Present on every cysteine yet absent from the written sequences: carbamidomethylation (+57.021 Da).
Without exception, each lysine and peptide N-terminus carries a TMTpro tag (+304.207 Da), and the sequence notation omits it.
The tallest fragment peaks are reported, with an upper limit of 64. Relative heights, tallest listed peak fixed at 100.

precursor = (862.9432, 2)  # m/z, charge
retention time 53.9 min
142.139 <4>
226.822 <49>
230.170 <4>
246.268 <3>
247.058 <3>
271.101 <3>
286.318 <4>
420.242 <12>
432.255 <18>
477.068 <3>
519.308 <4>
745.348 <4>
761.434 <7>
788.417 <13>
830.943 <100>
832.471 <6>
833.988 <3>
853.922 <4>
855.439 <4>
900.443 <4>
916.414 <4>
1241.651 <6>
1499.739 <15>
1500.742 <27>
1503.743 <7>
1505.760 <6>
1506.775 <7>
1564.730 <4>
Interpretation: DVLEAM(+15.99)QADSGIR
Estimated probability: 90%
Bonds covered: 5 of 12
Order not shown by the fragments: L3-E4, M6-D9, S10-R13
Annotation:
mz,ion
420.242,b1
432.255,y4
519.308,b2
761.434,b4
830.943,parent-CH4SO 2+
832.471,b5
1241.651,y12-CH4SO

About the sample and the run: Protease used: trypsin. The mass spectrometer was Orbitrap Fusion Lumos.